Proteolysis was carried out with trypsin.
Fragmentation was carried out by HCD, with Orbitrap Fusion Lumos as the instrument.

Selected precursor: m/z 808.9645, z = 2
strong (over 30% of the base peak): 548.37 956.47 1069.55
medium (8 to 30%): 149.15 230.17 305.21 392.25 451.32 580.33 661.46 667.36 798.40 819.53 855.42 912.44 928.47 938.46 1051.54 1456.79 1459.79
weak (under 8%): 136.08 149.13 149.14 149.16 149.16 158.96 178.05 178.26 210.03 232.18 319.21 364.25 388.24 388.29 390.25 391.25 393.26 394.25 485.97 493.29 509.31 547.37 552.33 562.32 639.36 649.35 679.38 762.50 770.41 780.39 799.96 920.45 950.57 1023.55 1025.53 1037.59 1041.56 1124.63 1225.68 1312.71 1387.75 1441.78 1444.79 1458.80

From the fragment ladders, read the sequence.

The neutral mass is 1615.914 Da for the 2+ precursor at m/z 808.9645.

The y series goes from the C-terminus, and its starting value is water plus a proton (19.018):
y1 451.32: +432.30 = K(+304.21)
y2 548.37: +97.05 = P
y3 661.46: +113.09 = L/I
y4 762.50: +101.04 = T
y5 819.53: +57.03 = G
y6 950.57: +131.04 = M
y7 1037.59: +87.02 = S
y8 1124.63: +87.04 = S
y9 1225.68: +101.05 = T
Gap from the last y ion to MH+: 391.24 = S with the terminal +304.21

b ions in order from the N-terminus, measured from a proton (1.007):
b1 392.25: +391.24 = S with the terminal +304.21
b2 493.29: +101.04 = T
b3 580.33: +87.04 = S
b4 667.36: +87.03 = S
b5 798.40: +131.04 = M
b6 855.42: +57.02 = G
b7 956.47: +101.05 = T
b8 1069.55: +113.08 = L/I
The last b ion falls 529.36 short of MH+ minus water, which corresponds to a gap that fits K(+304.21) + P (order open)

matched_peptide = (+304.21)-STSSMGTLPK(+304.21); calculated_mass = 1615.910 Da. Telling L from I takes more than these masses.

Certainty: very strong
Peak identities: 451.32: y_1 | 548.37: y_2 | 661.46: y_3 | 762.50: y_4 | 819.53: y_5 | 950.57: y_6 | 1037.59: y_7 | 1124.63: y_8 | 1225.68: y_9 | 392.25: b_1 | 493.29: b_2 | 580.33: b_3 | 667.36: b_4 | 798.40: b_5 | 855.42: b_6 | 956.47: b_7 | 1069.55: b_8 | 562.32: b_3-H2O | 649.35: b_4-H2O | 780.39: b_5-H2O | 938.46: b_7-H2O | 1051.54: b_8-H2O | 364.25: a_1 | 552.33: a_3 | 639.36: a_4 | 770.41: a_5 | 928.47: a_7 | 1041.56: a_8 | 799.96: precursor-H2O 2+ | 305.21: intact tag